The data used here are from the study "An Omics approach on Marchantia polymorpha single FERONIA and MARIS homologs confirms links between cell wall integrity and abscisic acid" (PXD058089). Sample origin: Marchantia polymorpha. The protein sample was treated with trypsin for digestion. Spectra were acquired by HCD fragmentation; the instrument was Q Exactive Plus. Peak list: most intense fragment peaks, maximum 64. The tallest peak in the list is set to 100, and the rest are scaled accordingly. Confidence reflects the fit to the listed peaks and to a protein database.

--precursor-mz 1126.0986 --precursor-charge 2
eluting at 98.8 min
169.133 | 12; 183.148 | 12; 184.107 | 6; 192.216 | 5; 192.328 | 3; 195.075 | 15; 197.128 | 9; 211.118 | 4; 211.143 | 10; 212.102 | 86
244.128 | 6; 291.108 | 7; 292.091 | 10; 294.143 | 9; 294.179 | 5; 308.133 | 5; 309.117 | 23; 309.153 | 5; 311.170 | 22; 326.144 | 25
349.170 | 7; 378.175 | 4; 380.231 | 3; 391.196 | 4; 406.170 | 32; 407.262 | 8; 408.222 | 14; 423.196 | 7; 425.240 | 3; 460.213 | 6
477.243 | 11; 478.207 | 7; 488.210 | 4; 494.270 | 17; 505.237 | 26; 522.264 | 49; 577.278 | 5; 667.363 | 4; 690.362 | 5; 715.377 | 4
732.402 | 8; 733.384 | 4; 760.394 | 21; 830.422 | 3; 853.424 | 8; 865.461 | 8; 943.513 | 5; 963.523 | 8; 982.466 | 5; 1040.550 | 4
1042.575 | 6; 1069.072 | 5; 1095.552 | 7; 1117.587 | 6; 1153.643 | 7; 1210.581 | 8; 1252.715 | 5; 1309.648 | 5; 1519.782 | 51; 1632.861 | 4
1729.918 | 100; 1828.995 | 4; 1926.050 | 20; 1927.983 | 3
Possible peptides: {"NPNPVPIPLVDIEYLVESDK": "99%"}
Theoretical neutral mass: 2250.1784 Da
Precursor mass error: +1.9 ppm
Intensity explained: 87%
Bonds covered: 16 of 19
Matched peaks:
169.133 | 12 internal PV-CO; 183.148 | 12 internal PI-CO; 184.107 | 6 a2; 192.216 | 5 ?; 192.328 | 3 ?; 195.075 | 15 b2-NH3; 197.128 | 9 internal PV; 211.118 | 4 ?; 211.143 | 10 internal PI; 212.102 | 86 b2
244.128 | 6 y2-H2O; 291.108 | 7 ?; 292.091 | 10 ?; 294.143 | 9 ?; 294.179 | 5 internal PVP; 308.133 | 5 b3-H2O; 309.117 | 23 b3-NH3; 309.153 | 5 internal PNP; 311.170 | 22 internal NPV; 326.144 | 25 b3
349.170 | 7 y3; 378.175 | 4 ?; 380.231 | 3 ?; 391.196 | 4 ?; 406.170 | 32 b4-NH3; 407.262 | 8 internal PVPI; 408.222 | 14 internal PNPV; 423.196 | 7 b4; 425.240 | 3 internal PLVD; 460.213 | 6 ?
477.243 | 11 ?; 478.207 | 7 y4; 488.210 | 4 ?; 494.270 | 17 a5; 505.237 | 26 b5-NH3; 522.264 | 49 b5; 577.278 | 5 y5; 667.363 | 4 internal PLVDIE; 690.362 | 5 y6; 715.377 | 4 b7-NH3
732.402 | 8 b7; 733.384 | 4 ?; 760.394 | 21 y13^2; 830.422 | 3 ?; 853.424 | 8 y7; 865.461 | 8 y15^2; 943.513 | 5 ?; 963.523 | 8 y17^2; 982.466 | 5 y8; 1040.550 | 4 ?
1042.575 | 6 ?; 1069.072 | 5 y19^2; 1095.552 | 7 y9; 1117.587 | 6 prec-NH3^2; 1153.643 | 7 ?; 1210.581 | 8 y10; 1252.715 | 5 ?; 1309.648 | 5 y11; 1519.782 | 51 y13; 1632.861 | 4 y14
1729.918 | 100 y15; 1828.995 | 4 y16; 1926.050 | 20 y17; 1927.983 | 3 ?